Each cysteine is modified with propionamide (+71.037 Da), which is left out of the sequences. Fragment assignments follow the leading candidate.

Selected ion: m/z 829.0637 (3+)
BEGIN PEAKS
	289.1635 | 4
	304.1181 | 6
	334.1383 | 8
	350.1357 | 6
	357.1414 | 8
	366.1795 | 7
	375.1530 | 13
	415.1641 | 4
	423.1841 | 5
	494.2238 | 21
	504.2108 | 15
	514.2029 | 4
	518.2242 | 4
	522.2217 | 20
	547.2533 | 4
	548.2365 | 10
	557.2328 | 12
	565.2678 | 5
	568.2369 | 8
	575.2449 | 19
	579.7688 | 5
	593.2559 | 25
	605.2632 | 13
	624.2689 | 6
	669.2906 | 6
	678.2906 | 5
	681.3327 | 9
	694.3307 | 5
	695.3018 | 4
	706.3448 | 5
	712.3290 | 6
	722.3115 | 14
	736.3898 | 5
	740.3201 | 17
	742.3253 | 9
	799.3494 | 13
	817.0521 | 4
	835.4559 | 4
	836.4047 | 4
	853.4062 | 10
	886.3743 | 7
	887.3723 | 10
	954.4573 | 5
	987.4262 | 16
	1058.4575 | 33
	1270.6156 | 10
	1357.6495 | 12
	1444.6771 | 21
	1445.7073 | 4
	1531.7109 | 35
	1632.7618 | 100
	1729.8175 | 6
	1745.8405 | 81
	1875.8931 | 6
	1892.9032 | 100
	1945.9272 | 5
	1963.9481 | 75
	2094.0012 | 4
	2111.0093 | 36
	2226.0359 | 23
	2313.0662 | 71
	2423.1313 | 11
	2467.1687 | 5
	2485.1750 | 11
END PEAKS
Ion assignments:
m/z 289.1635: y2 +NR
m/z 518.2242: y4 +ND
m/z 605.2632: y5 +S
m/z 742.3253: y6 +H
m/z 799.3494: y7 +G
m/z 886.3743: y8 +S
m/z 987.4262: y9 +T
m/z 494.2238: y9²⁺
m/z 1058.4575: y10 +A
m/z 1270.6156: y12 +LV
m/z 1357.6495: y13 +S
m/z 1444.6771: y14 +S
m/z 1531.7109: y15 +S
m/z 1632.7618: y16 +T
m/z 1745.8405: y17 +I
m/z 1892.9032: y18 +F
m/z 1963.9481: y19 +A
m/z 2111.0093: y20 +F
m/z 2226.0359: y21 +D
m/z 2313.0662: y22 +S
m/z 375.1530: b4
m/z 522.2217: b5 +F
m/z 593.2559: b6 +A
m/z 740.3201: b7 +F
m/z 853.4062: b8 +I
m/z 954.4573: b9 +T
m/z 1875.8931: y18-NH3
m/z 1945.9272: y19-H2O
m/z 2094.0012: y20-NH3
m/z 357.1414: b4-H2O
m/z 504.2108: b5-H2O
m/z 575.2449: b6-H2O
m/z 722.3115: b7-H2O
m/z 712.3290: a7
m/z 2485.1750: precursor
m/z 334.1383: int. DFA
m/z 350.1357: int. SDF
m/z 366.1795: int. FAF
Matches: {"ATSDFAFITSSSLVATSGHSNDNR": 0.99}
Theoretical neutral mass: 2484.1517 Da
Precursor error: +7.1 ppm
Explained intensity: 85%
Bonds covered: 19 of 23
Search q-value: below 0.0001
Species: Homo sapiens

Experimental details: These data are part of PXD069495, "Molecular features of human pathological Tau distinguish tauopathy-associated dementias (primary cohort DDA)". Material from Homo sapiens was analysed. Experimental condition: material: cerebral cortex; clinical group: Alzheimer disease; extract: sarkosyl-insoluble fraction. Protease for the digest: trypsin. Acquired on timsTOF Pro.